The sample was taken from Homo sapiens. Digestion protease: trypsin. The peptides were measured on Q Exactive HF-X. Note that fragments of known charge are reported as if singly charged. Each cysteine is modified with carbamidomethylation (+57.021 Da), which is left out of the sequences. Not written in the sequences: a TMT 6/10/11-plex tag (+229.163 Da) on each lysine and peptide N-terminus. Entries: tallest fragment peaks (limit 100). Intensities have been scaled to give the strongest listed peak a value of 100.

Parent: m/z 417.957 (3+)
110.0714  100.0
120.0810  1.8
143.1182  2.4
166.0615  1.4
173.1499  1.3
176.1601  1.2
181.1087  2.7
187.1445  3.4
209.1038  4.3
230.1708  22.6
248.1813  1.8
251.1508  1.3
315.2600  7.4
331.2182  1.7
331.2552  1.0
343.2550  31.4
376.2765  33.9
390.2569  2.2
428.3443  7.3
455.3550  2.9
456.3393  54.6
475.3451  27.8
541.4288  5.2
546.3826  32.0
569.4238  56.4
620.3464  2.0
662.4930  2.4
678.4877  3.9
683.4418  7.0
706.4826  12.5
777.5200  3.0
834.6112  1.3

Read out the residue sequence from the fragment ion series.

For precursor m/z 417.957 and charge 3+: neutral mass 1250.849 Da.

y-ion ladder, read starting at the C-terminus, from H2O plus a proton (19.018):
y1 376.2765: +357.2587 = K(+229.16)
y2 475.3451: +99.0686 = V
y3 546.3826: +71.0375 = A
y4 683.4418: +137.0592 = H
From the end of the y ladder to the whole peptide (MH+): 568.41 = a gap of unknown composition

b ions read from the N-terminal end; the starting point is a proton (1.007):
b1 343.2550: +342.2477 = L/I with the terminal +229.16
b2 456.3393: +113.0843 = L/I
b3 569.4238: +113.0845 = L/I
b4 706.4826: +137.0588 = H
b5 777.5200: +71.0374 = A
From the last b ion up to MH+ less water: 456.33 = a gap consistent with K(+229.16) + V

Peptide matched to the spectrum: LILHAVK, computed mass 1250.848 Da. These steps cannot tell L from I.

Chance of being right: 99%
Annotated peaks: 110.0714 H immonium; 569.4238 b3; 456.3393 b2; 376.2765 y1; 546.3826 y3; 343.2550 b1; 475.3451 y2; 230.1708 cleaved tag; 706.4826 b4; 315.2600 a1; 428.3443 a2; 683.4418 y4; 541.4288 a3; 209.1038 int. HA; 678.4877 a4; 777.5200 b5; 181.1087 int. HA-CO; 390.2569 y5-NH3(2+); 251.1508 int. LH